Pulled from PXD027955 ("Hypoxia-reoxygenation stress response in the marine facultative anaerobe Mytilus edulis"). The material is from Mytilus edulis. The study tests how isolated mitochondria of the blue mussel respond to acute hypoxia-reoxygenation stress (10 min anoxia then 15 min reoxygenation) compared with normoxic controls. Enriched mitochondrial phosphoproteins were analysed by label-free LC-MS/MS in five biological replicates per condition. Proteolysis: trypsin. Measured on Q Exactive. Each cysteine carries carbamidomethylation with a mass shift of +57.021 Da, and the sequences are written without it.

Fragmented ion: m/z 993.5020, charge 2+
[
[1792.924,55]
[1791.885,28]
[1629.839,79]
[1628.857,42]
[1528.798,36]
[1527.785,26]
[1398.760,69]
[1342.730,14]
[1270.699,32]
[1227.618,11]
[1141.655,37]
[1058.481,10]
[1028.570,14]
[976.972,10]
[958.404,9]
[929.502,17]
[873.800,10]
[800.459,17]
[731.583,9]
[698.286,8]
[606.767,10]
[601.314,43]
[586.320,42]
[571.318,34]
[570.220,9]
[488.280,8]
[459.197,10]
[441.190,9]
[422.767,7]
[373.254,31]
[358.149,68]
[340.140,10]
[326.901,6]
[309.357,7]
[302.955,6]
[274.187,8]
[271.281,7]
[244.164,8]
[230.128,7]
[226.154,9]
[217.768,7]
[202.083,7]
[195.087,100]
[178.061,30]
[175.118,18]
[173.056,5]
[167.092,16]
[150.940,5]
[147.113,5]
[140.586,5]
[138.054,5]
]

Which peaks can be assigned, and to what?
y_1 (175.118), y_2 (274.187), y_3 (373.254), y_4 (488.280), y_7 (800.459), y_8 (929.502), y_9 (1028.570), y_10 (1141.655), y_11 (1270.699), y_13 (1398.760), y_14 (1527.785), y_15 (1628.857), b_2 (195.087), b_3 (358.149), b_4 (459.197), b_3-H2O (340.140), b_4-H2O (441.190), b_7-H2O (698.286), a_2 (167.092), y_14 iso1 (1528.798)

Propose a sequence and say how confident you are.
GHYTEGAELVENVVDVVR
Match confidence: 0.99
Next best: none in contention